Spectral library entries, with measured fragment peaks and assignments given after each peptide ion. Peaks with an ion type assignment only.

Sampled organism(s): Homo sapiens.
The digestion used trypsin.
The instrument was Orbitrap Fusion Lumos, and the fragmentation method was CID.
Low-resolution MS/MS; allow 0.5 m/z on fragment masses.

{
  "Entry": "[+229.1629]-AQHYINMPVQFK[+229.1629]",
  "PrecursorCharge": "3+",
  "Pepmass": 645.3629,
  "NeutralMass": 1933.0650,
  "msms": [[478.68,1000,"b6²⁺"],[544.36,962,"b7²⁺"],[847.52,820,"y5"],[424.32,397,"y5²⁺"],[523.36,344,"y2"],[376.27,336,"y1"],[706.47,290,"b10²⁺"],[489.87,285,"y6²⁺"],[1087.55,279,"b7"],[651.30,258,"y3"],[779.95,212,"b11²⁺"],[842.41,189,"b5"],[421.84,179,"b5²⁺"],[1075.56,172,"y7-NH3"],[592.83,172,"b8²⁺"],[365.24,171,"b4²⁺"],[848.51,146,"y5 M+1"],[566.31,124,"b3"],[750.50,94,"y4"],[1092.54,92,"y7"],[546.90,74,"y7²⁺"],[729.42,71,"b4"],[1088.52,67,"b7 M+1"]]
}
P(correct): 99%

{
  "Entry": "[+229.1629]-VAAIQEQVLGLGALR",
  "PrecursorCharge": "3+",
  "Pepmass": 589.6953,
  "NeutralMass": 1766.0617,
  "msms": [[535.14,1000,"b8²⁺"],[620.26,462,"b10²⁺"],[676.85,413,"b11²⁺"],[485.54,335,"b7²⁺"],[416.30,292,"y4"],[699.41,189,"y7"],[740.91,133,"b13²⁺"],[421.45,116,"b6²⁺"],[417.25,94,"y4 M+1"],[359.19,91,"y3"],[529.25,84,"y5"],[586.34,79,"y6"],[712.42,64,"b5"],[569.30,54,"y6-NH3"],[471.31,45,"b3"],[704.83,44,"b12²⁺"],[530.33,39,"y5 M+1"],[288.20,36,"y2"],[360.21,29,"y3 M+1"],[568.39,22,"y6-H2O"],[969.55,22,"b7"]]
}
P(correct): 99%

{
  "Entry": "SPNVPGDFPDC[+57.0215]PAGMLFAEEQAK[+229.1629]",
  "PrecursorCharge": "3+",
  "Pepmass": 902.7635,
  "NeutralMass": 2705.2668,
  "msms": [[1166.32,1000,"b22²⁺"],[376.34,358,"y1"],[1155.40,341,"y19²⁺"],[575.36,217,"y3"],[447.28,209,"y2"],[814.39,201,"b8"],[398.17,196,"b4"],[704.42,167,"y4"],[833.39,153,"y5"],[772.10,151,"b15²⁺"],[947.19,141,"y15²⁺"],[706.47,106,"b14²⁺"],[1051.57,100,"y7"],[937.78,100,"b18²⁺ or y15-H2O²⁺"],[828.80,94,"b16²⁺"],[1186.50,82,"b11"],[1542.53,70,"b15"],[834.39,64,"y5 M+1"],[1052.54,58,"y7 M+1"],[761.13,52,"y12²⁺"],[576.32,50,"y3 M+1"],[377.27,49,"y1 M+1"],[1655.68,49,"b16"],[1656.64,48,"b16 M+1"],[705.30,45,"y4 M+1"],[1543.59,44,"b15 M+1"],[667.34,43,"b7"],[1803.66,43,"b17 M+1"],[558.38,39,"y3-NH3"],[887.44,38,"y6-NH3"],[886.47,36,"y6-H2O"],[751.95,36,"y12-H2O²⁺"],[370.18,34,"a4"],[1802.65,34,"b17"],[448.26,32,"y2 M+1"]]
}
P(correct): 99%

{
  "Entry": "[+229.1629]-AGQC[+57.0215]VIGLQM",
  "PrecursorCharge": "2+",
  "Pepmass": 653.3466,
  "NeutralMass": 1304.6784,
  "msms": [[1028.54,1000,"b8"],[858.45,857,"b6"],[915.51,487,"b7"],[458.18,443,"a3"],[745.39,396,"b5"],[278.10,264,"y2"],[644.33,252,"precursor-H2O²⁺"],[561.31,246,"y5"],[448.19,206,"y4"],[260.04,168,"y2-H2O"],[1029.51,54,"b8 M+1"],[486.32,53,"b3"],[431.20,44,"y4-NH3"],[820.35,39,"y7"],[391.18,38,"y3"],[629.30,29,"b4-NH3"]]
}
P(correct): 99%

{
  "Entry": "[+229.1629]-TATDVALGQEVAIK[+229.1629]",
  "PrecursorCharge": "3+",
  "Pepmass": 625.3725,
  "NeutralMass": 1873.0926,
  "msms": [[693.42,1000,"b12²⁺"],[750.07,863,"b13²⁺"],[376.25,582,"y1"],[657.91,568,"b11²⁺"],[608.42,465,"b10²⁺"],[489.36,412,"y2"],[560.41,297,"y3"],[490.39,172,"y2 M+1"],[659.43,149,"y4"],[788.42,103,"b6 or y5"],[901.49,81,"b7"],[451.29,60,"b7²⁺"],[377.22,36,"y1 M+1"],[479.72,35,"b8²⁺"],[717.34,35,"b5"],[958.51,32,"b8"],[542.33,23,"y3-H2O"],[599.37,23,"b10-H2O²⁺"],[561.42,21,"y3 M+1"],[1086.53,19,"b9"],[660.44,16,"y4 M+1"]]
}
P(correct): 99%